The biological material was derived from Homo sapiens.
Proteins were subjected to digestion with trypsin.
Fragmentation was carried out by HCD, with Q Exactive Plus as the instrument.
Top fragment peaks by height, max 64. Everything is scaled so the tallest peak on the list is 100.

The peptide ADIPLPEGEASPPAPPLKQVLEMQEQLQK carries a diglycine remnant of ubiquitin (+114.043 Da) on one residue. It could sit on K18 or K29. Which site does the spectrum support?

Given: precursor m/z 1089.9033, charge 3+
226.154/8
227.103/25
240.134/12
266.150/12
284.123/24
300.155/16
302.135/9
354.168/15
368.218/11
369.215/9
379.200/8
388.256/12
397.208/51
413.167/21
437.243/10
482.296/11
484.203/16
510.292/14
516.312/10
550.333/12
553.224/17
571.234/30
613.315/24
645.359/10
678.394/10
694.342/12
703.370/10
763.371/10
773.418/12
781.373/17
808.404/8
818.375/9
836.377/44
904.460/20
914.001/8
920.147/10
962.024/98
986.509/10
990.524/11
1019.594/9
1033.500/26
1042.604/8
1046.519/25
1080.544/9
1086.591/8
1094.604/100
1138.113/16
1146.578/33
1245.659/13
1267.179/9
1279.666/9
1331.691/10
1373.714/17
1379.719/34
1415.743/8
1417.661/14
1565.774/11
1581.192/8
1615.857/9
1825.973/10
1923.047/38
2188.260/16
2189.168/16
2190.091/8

Ion evidence (y7 at 904.460, y8 at 1033.500 and y9 at 1146.578) fits K18, not K29. The modification is assigned to K18: ADIPLPEGEASPPAPPLK[GG]QVLEMQEQLQK.

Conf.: 0.99
Fragment matches: internal PE at 227.103; internal PPA at 266.150; internal PEG at 284.123; b3 at 300.155; a4 at 369.215; b4-H2O at 379.200; y3 at 388.256; b4 at 397.208; internal PEGE at 413.167; internal PLPE at 437.243; a5 at 482.296; internal PEGEA at 484.203; b5 at 510.292; y4 at 516.312; internal PPLK[GG] at 550.333; internal PEGEAS at 571.234; y5 at 645.359; internal PPLK[GG]Q at 678.394; y6 at 773.418; y7 at 904.460; y15++ at 962.024; y8 at 1033.500; y18++ at 1094.604; y19++ at 1138.113; y9 at 1146.578; y10 at 1245.659; y11 at 1373.714; y24++ at 1379.719; y12 at 1615.857; y14 at 1825.973; y15 at 1923.047